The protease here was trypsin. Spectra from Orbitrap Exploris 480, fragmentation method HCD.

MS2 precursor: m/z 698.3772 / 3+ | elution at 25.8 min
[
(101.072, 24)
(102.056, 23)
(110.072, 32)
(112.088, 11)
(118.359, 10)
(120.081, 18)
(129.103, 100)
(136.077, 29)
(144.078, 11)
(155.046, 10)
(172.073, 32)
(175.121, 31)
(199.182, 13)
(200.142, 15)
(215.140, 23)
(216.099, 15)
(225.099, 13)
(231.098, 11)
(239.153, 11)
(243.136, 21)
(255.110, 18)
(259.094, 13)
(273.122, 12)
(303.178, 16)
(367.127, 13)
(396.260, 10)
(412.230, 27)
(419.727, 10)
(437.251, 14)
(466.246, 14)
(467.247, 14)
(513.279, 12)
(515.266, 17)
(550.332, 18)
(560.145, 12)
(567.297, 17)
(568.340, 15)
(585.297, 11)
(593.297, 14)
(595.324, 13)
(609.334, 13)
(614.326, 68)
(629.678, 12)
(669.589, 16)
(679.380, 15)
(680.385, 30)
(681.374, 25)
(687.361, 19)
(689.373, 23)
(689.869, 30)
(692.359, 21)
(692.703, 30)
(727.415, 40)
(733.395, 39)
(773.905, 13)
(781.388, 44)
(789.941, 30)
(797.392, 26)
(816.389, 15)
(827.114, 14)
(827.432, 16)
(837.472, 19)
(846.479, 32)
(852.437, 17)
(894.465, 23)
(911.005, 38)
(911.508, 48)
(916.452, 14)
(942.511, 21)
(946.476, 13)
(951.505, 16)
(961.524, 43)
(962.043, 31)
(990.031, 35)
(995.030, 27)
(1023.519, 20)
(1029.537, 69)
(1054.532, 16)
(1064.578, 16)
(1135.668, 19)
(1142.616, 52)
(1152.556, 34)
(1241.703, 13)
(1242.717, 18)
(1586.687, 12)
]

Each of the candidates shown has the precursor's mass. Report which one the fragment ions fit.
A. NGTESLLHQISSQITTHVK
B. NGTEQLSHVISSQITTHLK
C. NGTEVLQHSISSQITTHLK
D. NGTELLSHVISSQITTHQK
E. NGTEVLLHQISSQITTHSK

D fits best. Number of matched b and y ions: 9 for A, 6 for B, 7 for C, 21 for D and 7 for E.

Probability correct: 99%
What each peak is: 101.072 Q immonium; 102.056 E immonium; 110.072 H immonium; 129.103 y1-H2O; 144.078 a2; 155.046 b2-NH3; 172.073 b2; 215.140 int IT; 216.099 int SQ; 225.099 int SH; 231.098 int TE; 243.136 int EL; 255.110 b3-H2O; 273.122 b3; 412.230 y3; 419.727 y7-NH3 2+; 437.251 int LSHV; 467.247 b9-H2O 2+; 513.279 y4; 515.266 y9 2+; 567.297 b11-H2O 2+; 614.326 y5; 681.374 y12-NH3 2+; 689.869 y12 2+; 692.359 p-H2O 3+; 692.703 p-NH3 3+; 727.415 y6; 733.395 y13 2+; 789.941 y14 2+; 837.472 y7-H2O; 846.479 y15 2+; 852.437 b8; 911.005 y16 2+; 911.508 y16 2+ M+1; 942.511 y8; 951.505 b9; 961.524 y17 2+; 990.031 y18 2+; 1029.537 y9; 1064.578 b10; 1142.616 y10; 1241.703 y11; 1242.717 y11 M+1